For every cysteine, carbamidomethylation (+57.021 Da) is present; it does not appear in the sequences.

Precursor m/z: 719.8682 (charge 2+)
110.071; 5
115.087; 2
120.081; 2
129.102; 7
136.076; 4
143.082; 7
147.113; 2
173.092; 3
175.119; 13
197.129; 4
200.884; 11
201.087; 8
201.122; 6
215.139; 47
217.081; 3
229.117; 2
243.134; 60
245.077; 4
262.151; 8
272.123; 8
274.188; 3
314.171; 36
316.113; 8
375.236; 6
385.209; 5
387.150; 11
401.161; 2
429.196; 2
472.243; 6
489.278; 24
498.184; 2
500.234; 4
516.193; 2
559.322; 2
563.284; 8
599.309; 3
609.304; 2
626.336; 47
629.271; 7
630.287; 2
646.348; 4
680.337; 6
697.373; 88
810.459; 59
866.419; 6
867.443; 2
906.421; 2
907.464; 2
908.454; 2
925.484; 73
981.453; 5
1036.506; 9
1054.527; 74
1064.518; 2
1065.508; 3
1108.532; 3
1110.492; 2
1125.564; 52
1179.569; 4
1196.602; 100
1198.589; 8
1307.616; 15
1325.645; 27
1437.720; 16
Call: IEAAEDIAHNLSR
Probability: 0.99
PTMs: none | Monoisotopic mass: 1437.7212 Da | Mass error: +0.4 ppm | Matched intensity: 86% | Backbone bonds with an ion: 12 of 12 | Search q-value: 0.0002 | Protein: Prohibitin (408412, A0A7M7GMA7) | Residues: 240-252 | Taxon: Apis mellifera | Order not shown by the fragments: none
Fragment assignments:
y1	175.12
y2	262.15
y3	375.24
y4	489.28
y5	626.34
y6	697.37
y7	810.46
y8	925.48
y9	1054.53
y10	1125.56
y10++	563.28
y11	1196.60
y12	1325.65
b2	243.13
b3	314.17
b4	385.21
b6	629.27
y5-NH3	609.30
y8-NH3	908.45
y10-NH3	1108.53
y11-NH3	1179.57
a2	215.14
internal AA-CO	115.09
internal AA	143.08
internal EA-CO	173.09
internal EA	201.09
internal LS	201.12
internal ED-CO	217.08
internal DI	229.12
internal ED	245.08
internal EAA	272.12
internal AED	316.11
internal AAED	387.15
internal AEDI	429.20
imm(H)	110.07

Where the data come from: The biological source of the sample is Apis mellifera. Peptides were generated by digestion with trypsin. Instrument | Q Exactive.